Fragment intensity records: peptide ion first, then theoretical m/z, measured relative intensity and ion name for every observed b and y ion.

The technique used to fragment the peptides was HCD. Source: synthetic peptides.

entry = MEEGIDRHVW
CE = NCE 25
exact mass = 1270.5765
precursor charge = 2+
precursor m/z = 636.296
m/e,Intensity,assignment
205.097,22,y1
261.090,25,b2
304.166,21,y2
390.133,9,b3
441.733,5,y7^2+
447.154,3,b4
484.716,56,b8^2+
506.254,25,y8^2+
534.251,100,b9^2+
560.238,3,b5
570.775,16,y9^2+
597.326,13,y4
675.265,3,b6
712.353,18,y5
825.437,4,y6
831.367,7,b7
882.458,30,y7
968.425,48,b8
1011.501,33,y8
1067.494,15,b9
1140.543,7,y9

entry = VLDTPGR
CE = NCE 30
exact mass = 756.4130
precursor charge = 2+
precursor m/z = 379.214
m/e,Intensity,assignment
175.119,37,y1
213.160,24,b2
329.193,37,y3
430.241,93,y4
545.268,100,y5
658.352,37,y6

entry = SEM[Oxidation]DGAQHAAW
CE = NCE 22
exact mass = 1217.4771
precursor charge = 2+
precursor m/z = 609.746
m/e,Intensity,assignment
205.097,84,y1
217.082,32,b2
276.134,24,y2
347.171,4,y3
364.117,15,b3
436.664,4,b8^2+
472.182,14,b9^2+
479.144,15,b4
484.230,14,y4
501.709,100,y9^2+
507.701,69,b10^2+
536.166,3,b5
566.230,8,y10^2+
607.203,8,b6
612.289,14,y5
683.326,9,y6
735.261,6,b7
740.347,23,y7
855.374,52,y8
872.320,8,b8
943.357,23,b9
1002.410,43,y9
1014.395,99,b10

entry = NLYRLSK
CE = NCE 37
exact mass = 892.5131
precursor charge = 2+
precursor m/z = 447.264
m/e,Intensity,assignment
147.113,15,y1
228.134,8,b2
234.145,11,y2
333.700,3,y5^2+
347.229,6,y3
390.242,8,y6^2+
391.198,2,b3
503.330,14,y4
547.299,12,b4
660.383,4,b5
666.393,100,y5
747.415,5,b6
779.477,20,y6

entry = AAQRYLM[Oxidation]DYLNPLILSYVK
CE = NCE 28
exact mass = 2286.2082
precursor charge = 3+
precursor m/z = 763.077
m/e,Intensity,assignment
136.074,30,imm Y
143.081,2,b2
147.113,7,y1
246.181,3,y2
409.245,5,y3
425.716,5,b7^2+
427.241,5,b4
466.794,44,y8^2+
483.229,31,b8^2+
496.277,14,y4
523.816,6,y9^2+
564.761,20,b9^2+
590.305,5,b5
609.361,22,y5
621.303,10,b10^2+
678.324,12,b11^2+
703.389,13,b6
722.445,26,y6
726.851,6,b12^2+
835.529,14,y7
850.424,14,b7
932.582,100,y8
965.451,42,b8
1046.625,53,y9
1128.514,46,b9
1159.708,14,y10
1241.598,20,b10
1355.641,27,b11
1437.799,2,y12

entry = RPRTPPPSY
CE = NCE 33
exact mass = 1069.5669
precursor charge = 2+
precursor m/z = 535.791
m/e,Intensity,assignment
182.081,61,y1
254.161,17,b2
269.113,9,y2
353.211,45,b6^2+
366.166,16,y3
401.738,38,b7^2+
410.262,12,b3
445.254,32,b8^2+
463.219,63,y4
560.271,100,y5
661.319,10,y6
817.420,16,y7
914.473,58,y8

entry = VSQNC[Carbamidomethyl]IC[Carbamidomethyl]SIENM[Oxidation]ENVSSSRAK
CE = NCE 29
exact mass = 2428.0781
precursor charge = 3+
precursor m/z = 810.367
m/e,Intensity,assignment
187.108,16,b2
318.177,3,y6^2+
429.209,13,b4
461.283,9,y4
548.315,14,y5
562.772,8,y10^2+
589.240,10,b5
619.793,11,y11^2+
635.347,65,y6
684.315,28,y12^2+
702.324,7,b6
734.416,16,y7
740.857,13,y13^2+
784.373,42,y14^2+
848.458,27,y8
864.388,100,y15^2+
920.930,54,y16^2+
977.501,18,y9
1000.945,52,y17^2+
1057.967,69,y18^2+
1121.996,9,y19^2+
1124.536,8,y10
1165.512,17,y20^2+
1238.579,14,y11
1367.622,13,y12
1567.738,5,y14

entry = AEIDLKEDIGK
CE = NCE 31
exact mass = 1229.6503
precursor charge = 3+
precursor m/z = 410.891
m/e,Intensity,assignment
147.113,58,y1
201.087,87,b2
204.134,70,y2
317.218,71,y3
345.195,22,y6^2+
401.737,100,y7^2+
432.245,26,y4
459.251,83,y8^2+
515.793,89,y9^2+
561.288,76,y5
580.314,25,y10^2+
689.383,64,y6
802.467,37,y7
917.494,58,y8

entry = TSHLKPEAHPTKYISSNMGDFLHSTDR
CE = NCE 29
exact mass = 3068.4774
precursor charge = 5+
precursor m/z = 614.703
m/e,Intensity,assignment
175.119,9,y1
189.087,3,b2
284.166,1,b5^2+
308.146,19,y5^2+
326.146,11,b3
364.688,3,y6^2+
391.194,4,y3
393.513,1,y10^3+
431.528,1,y11^3+
432.732,1,b8^2+
438.222,11,y7^2+
439.230,8,b4
443.242,1,b12^3+
460.538,1,y12^3+
478.226,23,y4
489.549,1,y13^3+
495.736,3,y8^2+
497.597,4,b13^3+
501.262,15,b9^2+
524.246,25,y9^2+
535.291,7,b14^3+
549.788,1,b10^2+
564.302,3,b15^3+
567.325,3,b5
589.767,18,y10^2+
593.313,3,b16^3+
600.312,2,b11^2+
615.284,100,y5
624.297,2,y16^3+
631.327,2,b17^3+
646.788,10,y11^2+
657.979,1,y17^3+
664.359,5,b12^2+
675.007,1,b18^3+
690.330,22,y18^3+
728.369,4,y6
732.357,8,b20^3+
733.820,17,y13^2+
745.891,3,b13^2+
781.379,2,b21^3+
790.362,4,y14^2+
793.420,4,b7
802.433,2,b14^2+
835.061,4,y22^3+
845.949,1,b15^2+
864.457,1,b8
871.894,2,y15^2+
875.437,2,y7
935.941,1,y16^2+
946.487,1,b17^2+
990.464,1,y8
1001.516,2,b9
1047.485,3,y9
1098.031,1,b20^2+
1178.526,1,y10

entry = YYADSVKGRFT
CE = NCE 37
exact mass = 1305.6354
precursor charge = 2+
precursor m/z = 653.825
m/e,Intensity,assignment
120.066,23,y1
304.679,4,y5^2+
327.134,33,b2
397.730,9,y7^2+
398.171,3,b3
423.235,5,y3
455.243,7,y8^2+
480.257,32,y4
490.762,21,y9^2+
572.293,16,y10^2+
608.352,50,y5
707.420,16,y6
794.452,59,y7
909.479,50,y8
980.516,100,y9
1143.579,14,y10

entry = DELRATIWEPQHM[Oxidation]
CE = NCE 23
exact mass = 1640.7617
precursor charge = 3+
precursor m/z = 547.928
m/e,Intensity,assignment
166.053,7,y1
245.077,6,b2
264.615,39,y4^2+
303.112,9,y2
329.137,2,y5^2+
343.677,7,b6^2+
422.176,24,y6^2+
431.171,2,y3
478.718,2,y7^2+
493.259,19,b8^2+
528.224,100,y4
557.780,23,b9^2+
657.266,15,y5
686.347,16,b6
699.353,7,y11^2+
799.431,46,b7
843.345,15,y6
985.510,12,b8
1114.553,7,b9

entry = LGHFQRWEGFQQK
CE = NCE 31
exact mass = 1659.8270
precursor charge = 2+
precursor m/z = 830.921
m/e,Intensity,assignment
147.113,34,y1
275.171,32,y2
308.172,62,b3
607.320,59,y5
629.809,30,b10^2+
693.839,52,b11^2+
739.400,21,b6
745.868,58,y11^2+
757.868,50,b12^2+
774.379,100,y12^2+
1054.522,62,b8
1111.543,27,b9
1258.612,39,b10
1353.670,34,y10
1386.670,75,b11